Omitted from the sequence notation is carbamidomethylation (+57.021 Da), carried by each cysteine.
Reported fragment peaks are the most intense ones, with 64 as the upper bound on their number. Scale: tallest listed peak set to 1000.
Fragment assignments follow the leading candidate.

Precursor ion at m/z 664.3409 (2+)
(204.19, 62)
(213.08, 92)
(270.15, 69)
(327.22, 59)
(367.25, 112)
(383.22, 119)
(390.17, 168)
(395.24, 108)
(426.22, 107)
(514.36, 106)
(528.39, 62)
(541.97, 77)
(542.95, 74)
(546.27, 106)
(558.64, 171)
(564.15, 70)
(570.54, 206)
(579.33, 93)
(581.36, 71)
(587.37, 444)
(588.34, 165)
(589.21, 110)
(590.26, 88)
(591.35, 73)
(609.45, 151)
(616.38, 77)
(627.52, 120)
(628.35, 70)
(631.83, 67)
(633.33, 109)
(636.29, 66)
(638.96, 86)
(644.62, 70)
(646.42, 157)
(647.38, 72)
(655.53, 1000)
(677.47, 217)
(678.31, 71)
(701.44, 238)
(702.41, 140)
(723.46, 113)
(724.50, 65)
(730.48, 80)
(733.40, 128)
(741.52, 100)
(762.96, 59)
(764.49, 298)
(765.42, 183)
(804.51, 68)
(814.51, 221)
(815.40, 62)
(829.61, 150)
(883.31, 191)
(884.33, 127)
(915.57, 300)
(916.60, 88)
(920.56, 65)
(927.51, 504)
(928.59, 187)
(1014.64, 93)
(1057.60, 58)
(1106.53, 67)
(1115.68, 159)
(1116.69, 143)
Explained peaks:
precursor-H2O^2+: 655.53
y9: 927.51
y8: 764.49
y7: 677.47
y9 M+1: 928.59
y8 M+1: 765.42
y4: 390.17
b4-H2O: 383.22
b6-H2O: 633.33
b5-H2O: 546.27
y11^2+: 579.33
y7 M+1: 678.31
b5: 564.15
b11-H2O: 1106.53
b9-H2O: 920.56
y2: 204.19
Best match: IGTEYSSSLSVGK, probability 0.99
Formula: C57H94N14O22 | Theoretical neutral mass: 1326.6667 Da | Precursor mass error: +0.4 ppm | Matched intensity: 37% | Bond coverage: 6 of 12 | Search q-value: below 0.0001 | Protein: Alanine dehydrogenase (H641_02918, U1F0M3) | Protein positions: 215-227

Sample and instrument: Sample species: Cutibacterium granulosum DSM 20700. The enzyme used for digestion was trypsin. MS/MS on Orbitrap Fusion Lumos, fragmentation by CID. MS2 resolution: low (0.5 m/z tolerance).